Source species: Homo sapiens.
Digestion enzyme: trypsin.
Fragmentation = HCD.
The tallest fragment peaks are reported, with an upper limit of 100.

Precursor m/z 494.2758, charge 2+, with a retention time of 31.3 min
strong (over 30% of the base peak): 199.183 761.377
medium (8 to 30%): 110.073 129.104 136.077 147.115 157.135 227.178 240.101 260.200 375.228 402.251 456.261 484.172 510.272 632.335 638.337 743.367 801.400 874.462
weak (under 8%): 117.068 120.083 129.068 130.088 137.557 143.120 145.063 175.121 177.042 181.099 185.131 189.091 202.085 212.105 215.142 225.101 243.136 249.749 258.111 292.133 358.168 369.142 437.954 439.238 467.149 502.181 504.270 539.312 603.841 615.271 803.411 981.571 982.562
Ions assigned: 199.183 -> a2, 761.377 -> y6, 260.200 -> y2, 743.367 -> y6-H2O, 874.462 -> y7, 227.178 -> b2, 129.104 -> y1-H2O, 147.115 -> y1, 632.335 -> y5, 375.228 -> y3, 504.270 -> y4, 130.088 -> y1-NH3, 502.181 -> int(Q[+0.9840]QED), 258.111 -> int(Q[+0.9840]Q), 243.136 -> int(IQ[+0.9840]), 215.142 -> int(IQ[+0.9840]-CO), 358.168 -> int(EDI)
Possible sequences:
- LIQ[+0.9840]QEDIK - 98%
Chemical formula: C43H74N10O16
Monoisotopic mass: 986.5284 Da
Precursor error: +8.7 ppm
Matched intensity: 61%
Source protein: L-2-hydroxyglutarate dehydrogenase, mitochondrial (L2HGDH, Q9H9P8)
Position in protein: 166-173
Neutral mass: 986.537 Da